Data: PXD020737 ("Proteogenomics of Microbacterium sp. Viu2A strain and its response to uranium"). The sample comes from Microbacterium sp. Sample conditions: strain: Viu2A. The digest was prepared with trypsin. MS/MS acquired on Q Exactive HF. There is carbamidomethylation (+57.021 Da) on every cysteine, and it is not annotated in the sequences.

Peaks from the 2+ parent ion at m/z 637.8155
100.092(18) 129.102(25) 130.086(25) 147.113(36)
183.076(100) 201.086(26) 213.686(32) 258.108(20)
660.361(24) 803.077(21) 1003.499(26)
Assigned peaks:
ion	m/z
y1 +K	147.113
y6	660.361
y9 +DDI	1003.499
b2 +(ac)-SA	201.086
y1-H2O	129.102
y1-NH3	130.086
b2-H2O	183.076
internal AAD	258.108
First choice: (ac)-SAADDIKNAAEK [very likely]
Mods: acetylation on the N-terminus
Share of listed intensity explained: 80%
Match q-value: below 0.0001
Protein: CsbD family protein (NMQ05_15320, A0ACD4B4J5)
Protein positions: 2-13
Residues whose order the peaks leave open: S1-A2, D4-I6, K7-E11